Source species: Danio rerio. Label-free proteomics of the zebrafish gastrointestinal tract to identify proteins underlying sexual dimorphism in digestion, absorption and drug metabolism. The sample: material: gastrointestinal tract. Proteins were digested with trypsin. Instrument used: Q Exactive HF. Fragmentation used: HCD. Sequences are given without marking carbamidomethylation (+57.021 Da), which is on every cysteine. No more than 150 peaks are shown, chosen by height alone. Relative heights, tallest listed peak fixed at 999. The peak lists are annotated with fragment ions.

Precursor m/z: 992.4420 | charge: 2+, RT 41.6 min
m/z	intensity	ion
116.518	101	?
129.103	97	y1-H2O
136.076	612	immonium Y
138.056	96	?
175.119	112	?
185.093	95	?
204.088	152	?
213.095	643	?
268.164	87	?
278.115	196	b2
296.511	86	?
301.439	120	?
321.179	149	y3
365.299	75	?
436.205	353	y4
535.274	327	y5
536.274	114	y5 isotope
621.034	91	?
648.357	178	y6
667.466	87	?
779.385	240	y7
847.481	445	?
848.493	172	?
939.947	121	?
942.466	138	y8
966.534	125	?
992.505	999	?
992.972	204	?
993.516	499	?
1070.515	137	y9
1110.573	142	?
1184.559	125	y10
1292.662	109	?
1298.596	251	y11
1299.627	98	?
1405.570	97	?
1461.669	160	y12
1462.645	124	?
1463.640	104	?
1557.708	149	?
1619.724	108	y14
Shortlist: {"YNSGTYNNQYMIVDSSK": "near certain, 99%"}
Chemical formula: C85H126N22O31S; Theoretical neutral mass: 1982.8680 Da; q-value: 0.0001; Neutral mass: 1982.869 Da